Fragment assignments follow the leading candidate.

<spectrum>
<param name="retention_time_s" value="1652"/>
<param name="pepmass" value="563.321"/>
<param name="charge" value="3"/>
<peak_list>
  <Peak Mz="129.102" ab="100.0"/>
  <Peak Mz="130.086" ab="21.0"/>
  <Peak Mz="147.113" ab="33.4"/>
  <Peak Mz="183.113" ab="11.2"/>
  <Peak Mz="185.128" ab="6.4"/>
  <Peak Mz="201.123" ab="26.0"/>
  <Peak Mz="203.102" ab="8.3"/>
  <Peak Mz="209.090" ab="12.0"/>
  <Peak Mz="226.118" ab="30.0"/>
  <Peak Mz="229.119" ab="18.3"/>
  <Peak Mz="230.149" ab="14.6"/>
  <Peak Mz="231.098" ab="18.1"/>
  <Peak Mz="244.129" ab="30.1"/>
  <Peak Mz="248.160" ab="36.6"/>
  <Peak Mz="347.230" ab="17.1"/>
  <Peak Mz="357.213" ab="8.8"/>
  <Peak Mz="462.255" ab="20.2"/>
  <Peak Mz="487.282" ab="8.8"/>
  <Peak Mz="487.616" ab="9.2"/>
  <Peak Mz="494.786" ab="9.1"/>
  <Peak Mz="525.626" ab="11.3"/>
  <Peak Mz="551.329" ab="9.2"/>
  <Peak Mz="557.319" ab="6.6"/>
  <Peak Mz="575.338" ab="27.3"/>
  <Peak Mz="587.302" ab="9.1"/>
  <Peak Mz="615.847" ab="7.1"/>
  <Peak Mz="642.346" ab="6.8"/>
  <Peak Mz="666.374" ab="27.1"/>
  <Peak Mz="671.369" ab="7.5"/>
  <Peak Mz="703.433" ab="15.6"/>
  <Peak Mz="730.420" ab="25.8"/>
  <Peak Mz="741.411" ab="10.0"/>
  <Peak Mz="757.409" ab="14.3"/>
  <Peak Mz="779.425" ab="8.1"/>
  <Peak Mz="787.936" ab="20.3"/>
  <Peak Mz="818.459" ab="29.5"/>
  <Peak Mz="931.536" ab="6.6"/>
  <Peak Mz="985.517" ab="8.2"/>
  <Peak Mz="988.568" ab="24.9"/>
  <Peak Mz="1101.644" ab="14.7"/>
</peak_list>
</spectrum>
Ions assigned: y1 +K 147.113, y2 +T 248.160, y3 +V 347.230, y4 +D 462.255, y5 +L 575.338, y6 +K 703.433, y7 +D 818.459, y8 +L 931.536, y9 +G 988.568, y9(2+) 494.786, y10 +L 1101.644, y10(2+) 551.329, y11(2+) +E 615.847, y12(2+) +T 666.374, y13(2+) +K 730.420, y13(3+) 487.282, y14(2+) +D 787.936, y14(3+) 525.626, b2 +ID 229.119, b3 +K 357.213, b5 +TE 587.302, b7 +LG 757.409, b9 +LD 985.517, b12(2+) +KLD 671.369, y1-H2O 129.102, y1-NH3 130.086, y2-H2O 230.149, y14-NH3(2+) 779.425, a2 201.123, internal TE-CO 203.102, internal TE 231.098, internal DK 244.129, y13(3+) isotope 487.616
Plausible peptides:
#1 IDKTELGLDKLDVTK (very high)
PTMs: none
Elemental formula: C74H130N18O26
Theoretical neutral mass: 1686.9404 Da
Intensity explained: 89%
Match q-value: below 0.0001
Precursor neutral mass: 1686.941 Da
Order not fixed by the main ion series: none

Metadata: Biological source: Salmonella enterica subsp. enterica serovar Cerro. Streptavidin bead pull-down with biotinylated DNA probes, SDS-PAGE, in-gel trypsin digestion, Strata X desalting, nano-LC C18 (44 min gradient), Q Exactive HCD MS/MS, Mascot search. Conditions of this sample: strain: Cerro 87; material: cell lysate pull-down; medium: LB; treatment: PT-modified DNA probe B12 pull-down. Peptides were produced with trypsin as the protease. Spectra from Q Exactive.